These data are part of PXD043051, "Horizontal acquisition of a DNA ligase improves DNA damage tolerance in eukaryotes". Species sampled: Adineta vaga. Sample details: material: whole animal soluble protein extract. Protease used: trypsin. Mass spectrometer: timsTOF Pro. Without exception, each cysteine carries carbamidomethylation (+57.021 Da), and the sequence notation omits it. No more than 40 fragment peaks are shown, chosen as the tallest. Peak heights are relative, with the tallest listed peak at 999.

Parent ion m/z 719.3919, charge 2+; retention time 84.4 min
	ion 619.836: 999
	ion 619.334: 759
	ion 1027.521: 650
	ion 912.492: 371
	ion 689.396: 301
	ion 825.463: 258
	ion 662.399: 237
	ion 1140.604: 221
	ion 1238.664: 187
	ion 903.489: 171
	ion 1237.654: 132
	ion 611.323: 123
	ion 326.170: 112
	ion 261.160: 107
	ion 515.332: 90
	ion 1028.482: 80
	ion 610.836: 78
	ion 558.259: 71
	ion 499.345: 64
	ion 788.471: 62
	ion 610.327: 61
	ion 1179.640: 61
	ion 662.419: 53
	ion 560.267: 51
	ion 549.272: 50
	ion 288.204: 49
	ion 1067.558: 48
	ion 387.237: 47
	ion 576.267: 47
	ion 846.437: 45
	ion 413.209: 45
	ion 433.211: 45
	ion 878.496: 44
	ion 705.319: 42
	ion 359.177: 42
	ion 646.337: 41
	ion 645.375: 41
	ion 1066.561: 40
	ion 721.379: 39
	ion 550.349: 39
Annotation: 288.204 y2 +IR, 515.332 y4 +NI, 662.399 y5 +F, 825.463 y6 +Y, 912.492 y7 +S, 1027.521 y8 +D, 1140.604 y9 +L, 1237.654 y10 +P, 619.334 y10++, 645.375 y5-NH3, 610.327 y10-H2O++, 326.170 internal PLD, 576.267 internal PLDSY, 619.836 y10++ M+1, 1238.664 y10 M+1
Call: SLPLDSYFNIIR (prob. 99%)
PTMs: none | Formula: C67H104N16O19 | Theoretical neutral mass: 1436.7664 Da | Bond coverage: 8 of 11 | Neutral mass: 1436.769 Da